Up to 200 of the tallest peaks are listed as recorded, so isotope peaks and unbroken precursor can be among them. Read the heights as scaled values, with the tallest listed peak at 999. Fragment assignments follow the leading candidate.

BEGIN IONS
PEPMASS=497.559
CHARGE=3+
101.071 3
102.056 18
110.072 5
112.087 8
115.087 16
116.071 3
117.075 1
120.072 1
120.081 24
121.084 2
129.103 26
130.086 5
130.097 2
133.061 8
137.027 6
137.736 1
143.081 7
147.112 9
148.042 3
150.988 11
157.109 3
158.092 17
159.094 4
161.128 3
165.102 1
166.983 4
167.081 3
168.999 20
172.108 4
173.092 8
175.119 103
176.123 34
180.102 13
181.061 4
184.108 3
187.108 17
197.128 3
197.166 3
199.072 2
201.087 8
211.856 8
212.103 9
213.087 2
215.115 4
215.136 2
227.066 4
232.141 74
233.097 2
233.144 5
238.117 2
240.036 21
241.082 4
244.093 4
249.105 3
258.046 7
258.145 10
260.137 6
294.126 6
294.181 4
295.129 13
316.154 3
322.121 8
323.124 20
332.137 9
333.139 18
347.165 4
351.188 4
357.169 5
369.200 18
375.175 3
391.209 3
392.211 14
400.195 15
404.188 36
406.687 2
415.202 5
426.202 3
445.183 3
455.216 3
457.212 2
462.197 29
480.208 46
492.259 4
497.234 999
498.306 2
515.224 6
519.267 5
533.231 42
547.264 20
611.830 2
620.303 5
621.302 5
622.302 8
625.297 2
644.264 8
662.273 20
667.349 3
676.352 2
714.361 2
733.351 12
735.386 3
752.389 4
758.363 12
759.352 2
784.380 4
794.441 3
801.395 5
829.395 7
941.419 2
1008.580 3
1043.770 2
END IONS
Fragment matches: 175.119 (y1 +R) | 232.141 (y2 +G) | 347.165 (y3 +D) | 404.188 (y4 +G) | 533.231 (y5 +E) | 662.273 (y6 +E) | 244.093 (b2 +DQ) | 400.195 (b3 +R) | 547.264 (b4 +F) | 758.363 (b6 +PN) | 829.395 (b7 +A) | 415.202 (b7²⁺) | 157.109 (y1-H2O) | 158.092 (y1-NH3) | 215.115 (y2-NH3) | 515.224 (y5-H2O) | 644.264 (y6-H2O) | 323.124 (y6-NH3²⁺) | 227.066 (b2-NH3) | 406.687 (b7-NH3²⁺) | 941.419 (b8-NH3) | 519.267 (a4) | 801.395 (a7) | 173.092 (internal AE-CO) | 184.108 (internal PN-CO) | 201.087 (internal AE) | 212.103 (internal PN) | 101.071 (Q immonium) | 102.056 (E immonium) | 112.087 (R-NH3 immonium) | 120.081 (F immonium) | 121.084 (F immonium M+1) | 159.094 (y1-NH3 M+1) | 176.123 (y1 M+1) | 233.144 (y2 M+1)
Proposed peptide: DQRFPNAEEGDGR [99%]
Monoisotopic mass: 1489.6546 Da | Backbone bonds with an ion: 10 of 12 | Protein match: Trehalose-6-phosphate hydrolase (treA, P39795) | Location: 211-223 | Taxon: Bacillus subtilis | Order not fixed by the main ion series: D1-Q2, P5-N6

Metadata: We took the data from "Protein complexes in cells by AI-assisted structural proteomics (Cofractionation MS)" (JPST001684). In terms of species, the sample is from Bacillus subtilis subsp. subtilis str. 168. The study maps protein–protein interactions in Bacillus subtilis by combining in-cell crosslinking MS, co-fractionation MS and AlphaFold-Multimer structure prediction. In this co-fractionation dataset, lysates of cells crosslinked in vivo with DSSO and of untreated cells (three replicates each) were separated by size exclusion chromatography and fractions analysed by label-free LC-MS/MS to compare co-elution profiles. The sample: strain: 168. Proteins were cut into peptides with trypsin. The spectra were recorded on Q Exactive.